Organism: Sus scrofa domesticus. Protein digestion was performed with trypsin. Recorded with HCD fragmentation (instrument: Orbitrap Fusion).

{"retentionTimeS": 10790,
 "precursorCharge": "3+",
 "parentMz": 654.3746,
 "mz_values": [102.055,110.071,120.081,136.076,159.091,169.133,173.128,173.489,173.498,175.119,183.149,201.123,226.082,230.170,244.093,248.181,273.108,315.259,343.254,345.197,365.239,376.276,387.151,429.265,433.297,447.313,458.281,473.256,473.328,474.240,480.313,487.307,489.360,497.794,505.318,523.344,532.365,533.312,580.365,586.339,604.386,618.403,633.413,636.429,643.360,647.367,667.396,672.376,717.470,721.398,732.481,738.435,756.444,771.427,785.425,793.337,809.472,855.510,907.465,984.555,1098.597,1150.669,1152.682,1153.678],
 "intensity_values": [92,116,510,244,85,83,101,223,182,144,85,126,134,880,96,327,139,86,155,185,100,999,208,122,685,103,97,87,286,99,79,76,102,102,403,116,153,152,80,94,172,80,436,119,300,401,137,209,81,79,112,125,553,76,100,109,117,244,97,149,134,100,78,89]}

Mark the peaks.
immonium E = 102.055 | cleaved tag = 230.170 | b1 = 345.197 | y1 = 376.276 | y2 = 433.297 | b2 = 473.256 | y3 = 532.365 | b3 = 586.339 | y4 = 633.413 | b4 = 643.360 | y5 = 732.481 | b5-H2O = 738.435 | b5 = 756.444 | b6 = 855.510 | b7 = 984.555 | b8 = 1098.597

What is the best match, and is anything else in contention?
(tmt)-DQIGLVENMVTVGK(tmt) 99%